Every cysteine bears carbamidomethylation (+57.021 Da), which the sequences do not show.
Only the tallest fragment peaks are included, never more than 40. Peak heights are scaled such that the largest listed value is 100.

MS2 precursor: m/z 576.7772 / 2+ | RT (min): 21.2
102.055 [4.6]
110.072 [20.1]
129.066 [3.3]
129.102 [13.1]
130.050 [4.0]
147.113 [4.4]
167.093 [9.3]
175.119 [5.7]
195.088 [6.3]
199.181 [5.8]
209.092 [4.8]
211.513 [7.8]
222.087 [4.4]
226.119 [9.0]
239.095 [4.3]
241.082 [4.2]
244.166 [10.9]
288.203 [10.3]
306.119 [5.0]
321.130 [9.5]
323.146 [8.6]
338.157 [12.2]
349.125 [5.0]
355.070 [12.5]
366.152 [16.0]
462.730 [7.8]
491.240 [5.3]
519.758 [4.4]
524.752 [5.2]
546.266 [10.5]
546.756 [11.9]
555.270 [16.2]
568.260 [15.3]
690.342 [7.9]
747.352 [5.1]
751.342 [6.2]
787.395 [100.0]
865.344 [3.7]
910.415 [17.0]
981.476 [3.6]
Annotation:
175.119 → y1
288.203 → y2
690.342 → y6
787.395 → y7
462.730 → y8²⁺
981.476 → y9
491.240 → y9²⁺
366.152 → b3
865.344 → b8
349.125 → b3-NH3
338.157 → a3
568.260 → precursor-NH3²⁺
167.093 → int(GH-CO)
195.088 → int(GH)
102.055 → immonium E
110.072 → immonium H
Call: [Carbamyl]-QGHPGSEELR
Match confidence: confident, 99%
PTMs: carbamylation on the N-terminus; Molecular formula: C46H73N17O18; Precursor error: +6.8 ppm; Protein match: Zinc finger protein 142 (ZNF142, P52746); Location: 364-373; Order not fixed by the main ion series: G5-E8

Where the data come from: Sample organism: Homo sapiens. Sample details: strain: U2OS; material: cells; method: Q Exactive HF; fraction: F0. Proteins were subjected to digestion with trypsin. Acquired with HCD fragmentation.